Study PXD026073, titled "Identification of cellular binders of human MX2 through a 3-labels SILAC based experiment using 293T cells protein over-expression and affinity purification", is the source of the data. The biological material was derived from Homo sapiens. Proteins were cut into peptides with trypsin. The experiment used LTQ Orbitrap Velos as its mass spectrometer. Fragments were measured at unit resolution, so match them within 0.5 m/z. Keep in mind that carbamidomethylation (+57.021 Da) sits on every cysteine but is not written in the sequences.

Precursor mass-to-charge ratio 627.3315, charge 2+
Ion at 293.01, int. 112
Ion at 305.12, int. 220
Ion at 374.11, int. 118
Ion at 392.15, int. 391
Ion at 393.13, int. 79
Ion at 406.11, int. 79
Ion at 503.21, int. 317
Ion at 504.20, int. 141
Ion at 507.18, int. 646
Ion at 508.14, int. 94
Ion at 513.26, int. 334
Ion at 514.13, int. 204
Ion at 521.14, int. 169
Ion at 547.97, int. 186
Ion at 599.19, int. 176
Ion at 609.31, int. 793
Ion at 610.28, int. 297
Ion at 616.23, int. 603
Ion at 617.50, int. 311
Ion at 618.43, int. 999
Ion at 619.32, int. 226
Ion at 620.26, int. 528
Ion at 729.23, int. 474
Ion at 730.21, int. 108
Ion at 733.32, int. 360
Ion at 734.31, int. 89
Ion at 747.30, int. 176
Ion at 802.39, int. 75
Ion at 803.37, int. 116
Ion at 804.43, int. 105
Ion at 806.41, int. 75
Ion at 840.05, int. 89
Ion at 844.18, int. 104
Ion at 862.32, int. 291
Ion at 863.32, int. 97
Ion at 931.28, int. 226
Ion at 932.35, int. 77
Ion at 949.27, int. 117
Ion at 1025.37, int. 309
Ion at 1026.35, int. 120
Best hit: EVYELLDSPGK(+4) (0.99)
Modified residues: a SILAC label on K11
Theoretical neutral mass: 1252.6489 Da
Explained intensity: 63%
Cleavages seen: 6 of 10
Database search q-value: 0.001
Precursor neutral mass: 1252.648 Da
Order not shown by the fragments: E1-V2, Y3-E4, P9-K11
Annotation:
| m/z | ion |
|---|---|
| 305.12 | y3 |
| 374.11 | b3-H2O or y4-H2O |
| 392.15 | y4 |
| 393.13 | y4 M+1 |
| 503.21 | b4-H2O |
| 504.20 | b4-H2O M+1 |
| 507.18 | y5 |
| 508.14 | y5 M+1 |
| 513.26 | y9^2 |
| 521.14 | b4 |
| 616.23 | b5-H2O |
| 618.43 | precursor-H2O^2 |
| 620.26 | y6 |
| 733.32 | y7 |
| 734.31 | y7 M+1 |
| 747.30 | b6 |
| 862.32 | b7 or y8 |
| 931.28 | b8-H2O |
| 949.27 | b8 |
| 1025.37 | y9 |
| 1026.35 | y9 M+1 |